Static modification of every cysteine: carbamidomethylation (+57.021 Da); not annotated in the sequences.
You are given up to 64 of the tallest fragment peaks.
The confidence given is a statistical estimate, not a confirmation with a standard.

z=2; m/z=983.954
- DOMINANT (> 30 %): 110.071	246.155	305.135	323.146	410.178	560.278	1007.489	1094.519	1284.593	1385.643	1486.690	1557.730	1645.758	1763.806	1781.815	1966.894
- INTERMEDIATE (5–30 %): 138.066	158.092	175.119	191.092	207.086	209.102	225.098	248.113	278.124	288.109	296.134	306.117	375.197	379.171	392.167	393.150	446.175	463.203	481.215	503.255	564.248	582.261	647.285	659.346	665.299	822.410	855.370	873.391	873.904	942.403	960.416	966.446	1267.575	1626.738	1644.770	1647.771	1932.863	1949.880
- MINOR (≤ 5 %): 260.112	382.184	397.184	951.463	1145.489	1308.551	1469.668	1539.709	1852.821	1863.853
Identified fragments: 175.119 (y1 +R) | 246.155 (y2 +A) | 375.197 (y3 +E) | 503.255 (y5 +GA) | 560.278 (y6 +G) | 659.346 (y7 +V) | 822.410 (y8 +Y) | 1007.489 (y10 +GQ) | 1094.519 (y11 +S) | 1284.593 (y12 +W[+3.9949]) | 1385.643 (y13 +T) | 1486.690 (y14 +T) | 1557.730 (y15 +A) | 1644.770 (y16 +S) | 1781.815 (y17 +H) | 323.146 (b3 +NAH) | 410.178 (b4 +S) | 481.215 (b5 +A) | 582.261 (b6 +T) | 873.391 (b8 +TW[+3.9949]) | 960.416 (b9 +S) | 1145.489 (b11 +GQ) | 1308.551 (b12 +Y) | 1267.575 (y12-NH3) | 1469.668 (y14-NH3) | 1539.709 (y15-H2O) | 1626.738 (y16-H2O) | 1763.806 (y17-H2O) | 305.135 (b3-H2O) | 306.117 (b3-NH3) | 392.167 (b4-H2O) | 393.150 (b4-NH3) | 463.203 (b5-H2O) | 564.248 (b6-H2O) | 665.299 (b7-H2O) | 855.370 (b8-H2O) | 942.403 (b9-H2O) | 158.092 (a2) | 382.184 (a4) | 1966.894 (prec) | 207.086 (int. HS-H2O) | 209.102 (int. AH) | 225.098 (int. HS) | 278.124 (int. AHS-H2O) | 296.134 (int. AHS) | 397.184 (int. HSAT) | 110.071 (imm H)
Matches: {"NAHSATTW[+3.9949]SGQYVGGAEAR": 0.90}
Chemical formula: C82H123N27O30 | Backbone bonds with an ion: 15 of 18 | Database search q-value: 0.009 | From protein: Streptavidin (P22629) | Location: 109-127 | Protein's organism: Streptomyces avidinii | Observed mass: 1965.893 Da | Residues whose order the peaks leave open: N1-A2, G10-Q11, G15-A16

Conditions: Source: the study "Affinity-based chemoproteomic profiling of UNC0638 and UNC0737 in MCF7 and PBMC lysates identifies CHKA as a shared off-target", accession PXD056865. organism=Homo sapiens. Conditions of this sample: strain: peripheral blood mononuclear cells; material: whole cell lysate; extract: affinity pull-down on immobilised UNC0965 (biotinylated UNC0638). Digestion enzyme: trypsin. What were the spectra measured on? Q Exactive. Where isotope peaks gave a fragment's charge, it was converted to its singly charged m/z.